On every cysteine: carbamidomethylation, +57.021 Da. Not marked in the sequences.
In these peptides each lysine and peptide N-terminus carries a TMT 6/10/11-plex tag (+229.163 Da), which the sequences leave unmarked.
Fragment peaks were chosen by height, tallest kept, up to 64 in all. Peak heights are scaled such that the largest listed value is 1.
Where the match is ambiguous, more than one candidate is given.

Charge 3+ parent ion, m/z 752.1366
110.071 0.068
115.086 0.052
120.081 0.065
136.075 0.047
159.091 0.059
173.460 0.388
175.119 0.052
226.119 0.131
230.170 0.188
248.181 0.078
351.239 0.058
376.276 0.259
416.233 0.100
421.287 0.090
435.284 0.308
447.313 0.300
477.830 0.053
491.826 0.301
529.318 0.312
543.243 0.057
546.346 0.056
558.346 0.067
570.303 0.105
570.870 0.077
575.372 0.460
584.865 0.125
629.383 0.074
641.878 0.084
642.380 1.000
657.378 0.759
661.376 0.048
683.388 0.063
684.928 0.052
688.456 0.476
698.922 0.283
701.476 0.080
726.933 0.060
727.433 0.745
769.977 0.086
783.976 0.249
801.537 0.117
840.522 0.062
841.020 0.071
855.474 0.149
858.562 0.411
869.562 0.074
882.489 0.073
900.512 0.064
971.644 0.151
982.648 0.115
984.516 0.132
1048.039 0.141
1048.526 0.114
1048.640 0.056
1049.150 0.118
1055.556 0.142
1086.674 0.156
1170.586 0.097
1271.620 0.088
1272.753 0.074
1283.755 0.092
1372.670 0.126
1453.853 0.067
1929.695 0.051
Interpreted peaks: 159.091 imm W, 230.170 whole tag, 351.239 b2²⁺, 376.276 y1, 435.284 b4²⁺, 447.313 y2, 491.826 b5²⁺, 558.346 y3-NH3, 575.372 y3, 584.865 b6²⁺, 642.380 b7²⁺, 688.456 y4, 698.922 b8²⁺, 701.476 b2, 727.433 b9²⁺, 783.976 b10²⁺, 801.537 y5, 840.522 b11²⁺, 841.020 b11²⁺ 13C, 858.562 y6, 869.562 b4, 971.644 y7, 982.648 b5, 1086.674 y8, 1272.753 y9, 1283.755 b7, 1453.853 b9
Suggested sequence: KNPALWDLGIIQAK
Match confidence: 99%
Formula: C97[13C]12H179N22[15N]3O25; Calculated mass: 2253.3818 Da; Precursor mass error: +2.8 ppm; Matched intensity: 60%; Bonds covered: 11 of 13; Protein: Kinesin-like protein KIF13B (KIF13B, Q9NQT8); Location: 961-974; Measured neutral mass: 2253.388 Da; Order not fixed by the main ion series: K1-N2, P3-A4

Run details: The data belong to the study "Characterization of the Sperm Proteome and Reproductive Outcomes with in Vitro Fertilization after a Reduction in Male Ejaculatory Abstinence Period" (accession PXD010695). Material from Homo sapiens was analysed. Sample conditions: material: sperm from semen; clinical group: normal. Proteolytic enzyme: trypsin. Spectra were recorded on Orbitrap Fusion using HCD fragmentation.